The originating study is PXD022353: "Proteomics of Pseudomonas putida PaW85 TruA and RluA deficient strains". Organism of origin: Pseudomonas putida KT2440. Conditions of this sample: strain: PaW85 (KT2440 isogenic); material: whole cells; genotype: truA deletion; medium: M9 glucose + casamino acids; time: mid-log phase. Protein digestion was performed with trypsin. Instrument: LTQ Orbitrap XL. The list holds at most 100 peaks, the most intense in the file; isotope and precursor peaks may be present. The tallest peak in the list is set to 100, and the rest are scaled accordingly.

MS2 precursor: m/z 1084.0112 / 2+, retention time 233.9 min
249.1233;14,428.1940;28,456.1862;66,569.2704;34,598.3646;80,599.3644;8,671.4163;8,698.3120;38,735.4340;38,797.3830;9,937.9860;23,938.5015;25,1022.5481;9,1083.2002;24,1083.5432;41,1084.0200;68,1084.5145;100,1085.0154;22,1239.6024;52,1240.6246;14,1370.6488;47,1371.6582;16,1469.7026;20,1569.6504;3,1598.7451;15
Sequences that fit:
1) [Gln->pyro-Glu]-QTGWLEVMGC[Carbamidomethyl]GMVHPNVLR, probability 90%
Mods: cyclisation to pyroglutamate on the N-terminus and carbamidomethylation on C10; Elemental formula: C94H147N27O26S3; Error: -4.3 ppm; Matched intensity: 58%; Bond coverage: 8 of 18; Protein's organism: Pseudomonas putida; Neutral mass: 2166.008 Da; Order not fixed by the main ion series: Q1-W4, G9-C10, G11-V13, P15-R19
Identified fragments: 598.3646 (y5), 456.1862 (b4), 1239.6024 (y11), 1370.6488 (y12), 735.4340 (y6), 698.3120 (b6), 569.2704 (b5), 428.1940 (a4), 1469.7026 (y13), 1371.6582 (y12 M+1), 1598.7451 (y14), 797.3830 (b7), 1022.5481 (y9), 599.3644 (y5 M+1), 1569.6504 (b14)